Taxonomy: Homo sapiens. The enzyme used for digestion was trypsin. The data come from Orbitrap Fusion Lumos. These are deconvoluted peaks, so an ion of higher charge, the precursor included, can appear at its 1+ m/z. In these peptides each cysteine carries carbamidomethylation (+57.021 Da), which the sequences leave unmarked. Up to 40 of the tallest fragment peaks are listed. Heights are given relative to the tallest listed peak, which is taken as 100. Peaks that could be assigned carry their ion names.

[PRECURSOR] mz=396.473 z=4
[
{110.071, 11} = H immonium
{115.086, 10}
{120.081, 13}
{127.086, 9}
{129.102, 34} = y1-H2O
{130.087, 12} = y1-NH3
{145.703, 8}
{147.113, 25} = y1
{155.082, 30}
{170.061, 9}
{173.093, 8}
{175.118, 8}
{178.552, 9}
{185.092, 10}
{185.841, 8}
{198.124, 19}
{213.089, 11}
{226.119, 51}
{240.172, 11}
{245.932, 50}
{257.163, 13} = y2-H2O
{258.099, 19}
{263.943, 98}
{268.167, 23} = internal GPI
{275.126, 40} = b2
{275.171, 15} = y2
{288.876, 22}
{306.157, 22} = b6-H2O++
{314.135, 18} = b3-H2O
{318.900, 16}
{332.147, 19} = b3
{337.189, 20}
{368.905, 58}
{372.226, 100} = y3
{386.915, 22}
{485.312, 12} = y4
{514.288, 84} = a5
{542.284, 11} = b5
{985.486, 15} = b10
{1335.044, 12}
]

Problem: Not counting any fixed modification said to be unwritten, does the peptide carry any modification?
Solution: The answer is no.

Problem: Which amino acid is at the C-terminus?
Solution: Lysine (K).

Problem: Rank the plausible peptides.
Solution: HHGPISTTPGIIPQK
Confidence in the match: confident